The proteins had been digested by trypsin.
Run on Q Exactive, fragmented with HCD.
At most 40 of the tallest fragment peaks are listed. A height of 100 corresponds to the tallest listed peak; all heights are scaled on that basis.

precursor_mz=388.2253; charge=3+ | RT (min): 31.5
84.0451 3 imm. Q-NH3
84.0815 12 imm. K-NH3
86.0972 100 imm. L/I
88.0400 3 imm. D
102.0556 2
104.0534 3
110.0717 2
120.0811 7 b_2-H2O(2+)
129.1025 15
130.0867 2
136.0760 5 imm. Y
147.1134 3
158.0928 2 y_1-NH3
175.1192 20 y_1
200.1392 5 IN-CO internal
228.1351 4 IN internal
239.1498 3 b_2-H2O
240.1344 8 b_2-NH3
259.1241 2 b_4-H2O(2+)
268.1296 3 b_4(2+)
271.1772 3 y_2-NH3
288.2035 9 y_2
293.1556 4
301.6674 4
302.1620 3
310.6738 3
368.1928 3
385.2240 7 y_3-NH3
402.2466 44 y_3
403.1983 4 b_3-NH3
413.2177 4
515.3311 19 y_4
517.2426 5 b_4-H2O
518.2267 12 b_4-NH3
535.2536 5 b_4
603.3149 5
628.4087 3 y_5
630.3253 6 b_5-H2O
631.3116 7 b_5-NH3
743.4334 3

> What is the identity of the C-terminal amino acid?
Arginine [R].

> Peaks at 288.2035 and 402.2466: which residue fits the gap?
It works out to 114.0431, which fits asparagine (N) (residue mass 114.0429).

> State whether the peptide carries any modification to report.
The answer is no.

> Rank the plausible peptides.
* QKYDIINLR, probability 99%

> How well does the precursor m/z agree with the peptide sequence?
The calculated value is m/z 388.2241, and the resulting error is +3.0 ppm.

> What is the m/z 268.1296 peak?
m/z 268.1296 corresponds to b_4(2+), i.e. the first 4 residues (QKYD), charge 2+.

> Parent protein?
Troponin T, fast skeletal muscle (TNNT3, Q75NG9, Sus scrofa), residues 237 to 245 (not unique: other genes encoding it, 6).